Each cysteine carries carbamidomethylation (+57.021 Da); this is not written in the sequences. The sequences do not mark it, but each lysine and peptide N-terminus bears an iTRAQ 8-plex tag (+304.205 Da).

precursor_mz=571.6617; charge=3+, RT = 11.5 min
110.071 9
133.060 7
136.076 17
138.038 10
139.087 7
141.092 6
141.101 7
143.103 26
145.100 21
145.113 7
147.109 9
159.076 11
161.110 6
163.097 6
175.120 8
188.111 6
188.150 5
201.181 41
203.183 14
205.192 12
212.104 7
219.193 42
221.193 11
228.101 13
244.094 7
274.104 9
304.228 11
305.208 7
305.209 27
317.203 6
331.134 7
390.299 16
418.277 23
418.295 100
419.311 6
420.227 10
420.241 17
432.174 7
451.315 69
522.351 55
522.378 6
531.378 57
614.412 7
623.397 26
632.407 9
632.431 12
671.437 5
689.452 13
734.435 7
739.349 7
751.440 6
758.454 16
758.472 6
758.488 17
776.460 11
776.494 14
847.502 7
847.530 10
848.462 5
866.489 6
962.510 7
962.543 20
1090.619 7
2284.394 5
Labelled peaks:
m/z 451.315: y1 +K
m/z 522.351: y2 +A
m/z 623.397: y3 +T
m/z 751.440: y4 +Q
m/z 866.489: y5 +D
m/z 418.295: b1 +L
m/z 531.378: b2 +I
m/z 632.431: b3 +T
m/z 689.452: b4 +G
m/z 776.494: b5 +S
m/z 847.530: b6 +A
m/z 962.543: b7 +D
m/z 1090.619: b8 +Q
m/z 734.435: y4-NH3
m/z 848.462: y5-H2O
m/z 614.412: b3-H2O
m/z 671.437: b4-H2O
m/z 758.472: b5-H2O
m/z 390.299: a1
m/z 159.076: int. TG
m/z 244.094: int. DQ
m/z 274.104: int. SAD
m/z 305.209: whole tag
Suggested sequence: LITGSADQTAK
Conf.: near certain, 99%
Elemental formula: C60[13C]14H129N19[15N]2O24
Calculated mass: 1711.9930 Da
Precursor error: -17.3 ppm
Intensity explained: 51%
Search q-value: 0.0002
Protein match: Eukaryotic translation initiation factor 3 subunit I (Ahy_B03g061977, A0A444ZSN4)
Location: 67-77
Neutral mass: 1711.963 Da
Residues the ladder does not order: none

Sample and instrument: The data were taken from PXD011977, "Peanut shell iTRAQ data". The sample was sourced from Arachis hypogaea. Sample conditions: run type: fraction series; material: shell; extract: high-pH reversed-phase peptide fraction; itraq channels: mixed treatment conditions. The proteins had been digested by trypsin. The mass spectrometer used for acquisition was TripleTOF 5600.